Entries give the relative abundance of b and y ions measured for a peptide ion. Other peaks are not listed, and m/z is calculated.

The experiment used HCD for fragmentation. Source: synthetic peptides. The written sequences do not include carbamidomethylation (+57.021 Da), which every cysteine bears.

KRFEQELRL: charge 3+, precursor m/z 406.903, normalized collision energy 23
132.1019 5 y1
201.1472 2 y3²⁺
281.1608 19 b4²⁺
285.2033 2 b2
288.2030 25 y2
329.6978 6 y5²⁺
345.1901 7 b5²⁺
401.2871 98 y3
409.7114 19 b6²⁺
432.2718 2 b3
466.2534 3 b7²⁺
467.7533 5 y7²⁺
530.3297 100 y4
545.8038 56 y8²⁺
561.3143 14 b4
658.3882 25 y5
689.3729 3 b5
787.4308 2 y6

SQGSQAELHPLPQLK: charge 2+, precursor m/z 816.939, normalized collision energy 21
216.0979 8 b2
260.1969 8 y2
360.1514 8 b4
485.3082 75 y4
680.8828 17 y12²⁺
687.3441 17 b13²⁺
688.2897 25 b7
695.4450 100 y6
709.3936 75 y13²⁺
743.8860 42 b14²⁺
801.3737 33 b8
832.5040 58 y7
938.4326 92 b9
945.5880 25 y8
1074.6306 25 y9
1145.6677 17 y10
1148.5695 58 b11
1373.6808 8 b13
1417.7798 17 y13

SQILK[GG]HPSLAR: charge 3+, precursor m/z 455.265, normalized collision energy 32
175.1190 6 y1
216.0979 46 b2
246.1561 2 y2
272.1661 20 y5²⁺
329.1819 6 b3
340.6956 14 y6²⁺
359.2401 4 y3
446.2722 17 y4
461.7645 24 y7²⁺
518.3065 27 y8²⁺
543.3250 100 y5
574.8486 26 y9²⁺
680.3839 51 y6
821.4628 1 b6
922.5217 11 y7
1035.6058 2 y8

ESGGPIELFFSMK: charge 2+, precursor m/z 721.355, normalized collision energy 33
147.1128 14 y1
217.0819 7 b2
274.1034 2 b3
278.1533 14 y2
331.1248 4 b4
365.1853 37 y3
512.2537 35 y4
541.2617 3 b6
556.2964 37 y9²⁺
584.8072 4 y10²⁺
659.3221 45 y5
670.3043 2 b7
772.4062 51 y6
783.3883 2 b8
901.4488 100 y7
930.4567 2 b9
1014.5328 22 y8
1111.5856 31 y9
1168.6071 8 y10
1225.6285 16 y11
1312.6606 2 y12